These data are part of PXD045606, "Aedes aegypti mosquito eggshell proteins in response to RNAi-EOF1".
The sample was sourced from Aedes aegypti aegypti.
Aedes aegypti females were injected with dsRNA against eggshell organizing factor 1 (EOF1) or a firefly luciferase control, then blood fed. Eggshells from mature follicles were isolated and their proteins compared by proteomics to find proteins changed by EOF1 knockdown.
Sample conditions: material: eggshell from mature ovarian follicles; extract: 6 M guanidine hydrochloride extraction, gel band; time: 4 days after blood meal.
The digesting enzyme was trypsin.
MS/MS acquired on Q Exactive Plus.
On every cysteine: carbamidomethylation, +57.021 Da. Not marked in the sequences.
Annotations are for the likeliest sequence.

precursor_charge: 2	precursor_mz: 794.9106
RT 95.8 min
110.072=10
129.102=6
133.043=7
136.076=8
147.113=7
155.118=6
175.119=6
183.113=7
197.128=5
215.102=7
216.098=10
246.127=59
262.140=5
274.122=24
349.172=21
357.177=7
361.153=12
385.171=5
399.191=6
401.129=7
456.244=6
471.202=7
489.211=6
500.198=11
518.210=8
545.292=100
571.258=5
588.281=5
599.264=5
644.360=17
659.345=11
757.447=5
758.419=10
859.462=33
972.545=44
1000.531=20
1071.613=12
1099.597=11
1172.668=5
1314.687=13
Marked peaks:
175.119  y1
659.345  y5
758.419  y6
859.462  y7
972.545  y8
1071.613  y9
1172.668  y10
215.102  b2
518.210  b5
500.198  b5-H2O
599.264  b6-H2O
357.177  NEL internal
456.244  VNEL internal
Best candidate: VDSDTVITVNELQR
ID confidence: 99%
Molecular formula: C66H113N19O26 | Mass error: -2.4 ppm | Explained intensity: 29% | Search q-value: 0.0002 | Precursor neutral mass: 1587.807 Da | Stretches of unproven order: V1-D2, S3-D4, N10-Q13